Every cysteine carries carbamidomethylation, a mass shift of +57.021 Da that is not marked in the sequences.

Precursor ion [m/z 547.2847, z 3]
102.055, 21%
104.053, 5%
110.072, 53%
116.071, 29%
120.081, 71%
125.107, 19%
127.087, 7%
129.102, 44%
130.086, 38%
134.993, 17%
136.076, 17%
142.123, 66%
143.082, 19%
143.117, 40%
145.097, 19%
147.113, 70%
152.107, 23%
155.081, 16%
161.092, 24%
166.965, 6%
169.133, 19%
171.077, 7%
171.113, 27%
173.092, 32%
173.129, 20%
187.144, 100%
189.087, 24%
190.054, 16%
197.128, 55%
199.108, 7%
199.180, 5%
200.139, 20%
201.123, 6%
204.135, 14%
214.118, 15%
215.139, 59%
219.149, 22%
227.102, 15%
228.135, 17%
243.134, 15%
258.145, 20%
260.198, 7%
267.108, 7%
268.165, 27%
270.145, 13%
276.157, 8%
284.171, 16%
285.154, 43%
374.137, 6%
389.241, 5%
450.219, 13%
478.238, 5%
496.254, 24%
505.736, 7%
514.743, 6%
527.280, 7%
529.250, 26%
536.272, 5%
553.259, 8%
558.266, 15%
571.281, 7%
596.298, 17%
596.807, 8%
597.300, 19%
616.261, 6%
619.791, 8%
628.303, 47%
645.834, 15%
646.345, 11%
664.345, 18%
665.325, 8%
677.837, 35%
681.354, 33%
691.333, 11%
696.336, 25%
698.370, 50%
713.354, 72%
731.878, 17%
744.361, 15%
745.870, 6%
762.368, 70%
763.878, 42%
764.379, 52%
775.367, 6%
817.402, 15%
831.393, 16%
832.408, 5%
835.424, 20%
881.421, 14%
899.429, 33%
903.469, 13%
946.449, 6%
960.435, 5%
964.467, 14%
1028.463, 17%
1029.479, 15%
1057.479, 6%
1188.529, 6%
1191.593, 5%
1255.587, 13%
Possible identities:
1. LTAVNLEHPEM[Oxidation]LEK (prob. 0.99)
Error: +2.2 ppm; Protein: Glutathione S-transferase kappa 1 (GSTK1, Q9Y2Q3); Position in protein: 103-116; Precursor neutral mass: 1638.832 Da; Order not fixed by the main ion series: P9-E10
What each peak is: 102.055 = immonium E; 104.053 = immonium M; 110.072 = immonium H; 129.102 = y1-H2O; 130.086 = y1-NH3; 147.113 = y1; 187.144 = a2; 197.128 = b2-H2O; 215.139 = b2; 258.145 = y2-H2O; 268.165 = b3-H2O; 276.157 = y2; 285.154 = int AVN; 374.137 = int PEM[Oxidation]; 389.241 = y3; 450.219 = y7++; 505.736 = y8-H2O++; 514.743 = y8++; 536.272 = y4; 571.281 = y9++; 616.261 = int PEM[Oxidation]LE; 619.791 = y10-NH3++; 628.303 = y10++; 645.834 = y11-CH4SO++; 677.837 = y11++; 681.354 = y12-CH4SO++; 698.370 = y6-CH4SO; 713.354 = y12++; 731.878 = y13-CH4SO++; 744.361 = y6-H2O; 762.368 = y6; 763.878 = y13++; 764.379 = y13++ 13C; 881.421 = y7-H2O; 899.429 = y7; 964.467 = y8-CH4SO; 1028.463 = y8; 1191.593 = y10-CH4SO; 1255.587 = y10

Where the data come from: The specimen is from Homo sapiens. Sample details: method: Q Exactive, LC-MS/MS. Method used for fragmentation: HCD.